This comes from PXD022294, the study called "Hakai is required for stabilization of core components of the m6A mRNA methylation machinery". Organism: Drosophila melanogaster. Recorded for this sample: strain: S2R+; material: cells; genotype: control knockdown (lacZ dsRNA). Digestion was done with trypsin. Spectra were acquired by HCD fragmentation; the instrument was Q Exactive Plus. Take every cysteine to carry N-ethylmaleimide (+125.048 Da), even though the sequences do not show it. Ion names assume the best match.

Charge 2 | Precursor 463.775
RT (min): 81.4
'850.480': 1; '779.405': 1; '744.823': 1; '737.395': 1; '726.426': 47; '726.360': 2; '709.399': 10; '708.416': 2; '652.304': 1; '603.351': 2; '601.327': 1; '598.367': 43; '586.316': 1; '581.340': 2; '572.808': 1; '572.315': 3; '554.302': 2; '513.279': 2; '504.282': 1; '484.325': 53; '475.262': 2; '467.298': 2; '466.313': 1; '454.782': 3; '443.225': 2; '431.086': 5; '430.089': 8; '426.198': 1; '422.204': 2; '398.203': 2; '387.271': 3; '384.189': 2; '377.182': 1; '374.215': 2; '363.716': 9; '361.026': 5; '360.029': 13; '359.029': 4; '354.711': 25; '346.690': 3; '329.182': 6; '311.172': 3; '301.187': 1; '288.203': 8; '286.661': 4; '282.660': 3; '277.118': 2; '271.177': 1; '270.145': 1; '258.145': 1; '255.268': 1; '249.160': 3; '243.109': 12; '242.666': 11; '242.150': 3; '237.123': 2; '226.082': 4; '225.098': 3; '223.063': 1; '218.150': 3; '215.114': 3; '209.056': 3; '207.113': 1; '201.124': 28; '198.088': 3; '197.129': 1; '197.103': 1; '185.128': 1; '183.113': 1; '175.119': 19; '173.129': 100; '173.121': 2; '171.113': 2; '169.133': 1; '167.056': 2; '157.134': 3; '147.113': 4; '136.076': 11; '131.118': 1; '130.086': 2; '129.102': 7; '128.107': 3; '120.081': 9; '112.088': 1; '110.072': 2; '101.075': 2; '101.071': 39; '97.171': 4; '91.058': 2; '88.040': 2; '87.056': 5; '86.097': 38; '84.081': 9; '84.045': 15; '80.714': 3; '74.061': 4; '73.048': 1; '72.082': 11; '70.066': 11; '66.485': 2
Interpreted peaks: y1 175.12, y2 288.20, y3 387.27, y4 484.33, y4(2+) 242.67, y5 598.37, y6 726.43, y6(2+) 363.72, b2 201.12, b3 329.18, b4 443.23, y2-NH3 271.18, y4-H2O 466.31, y4-NH3 467.30, y5-NH3 581.34, y6-NH3 709.40, b2-H2O 183.11, b3-H2O 311.17, b4-NH3 426.20, a2 173.13, a3 301.19, int. PV-CO 169.13, int. PV 197.13, int. QN-CO 215.11, int. LQ 242.15, int. QN 243.11, Imm-P 70.07, Imm-V 72.08, Imm-Q-NH3 84.05, Imm-L/I 86.10, Imm-N 87.06, Imm-Q 101.07, Imm-R-NH3 112.09
Putative peptide: SLQNPVLR
Certainty: 0.99
Mods: none; Chemical formula: C40H71N13O12; Intensity explained: 70%; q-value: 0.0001; Taxon: Drosophila melanogaster; Neutral mass: 925.535 Da; Stretches of unproven order: S1-L2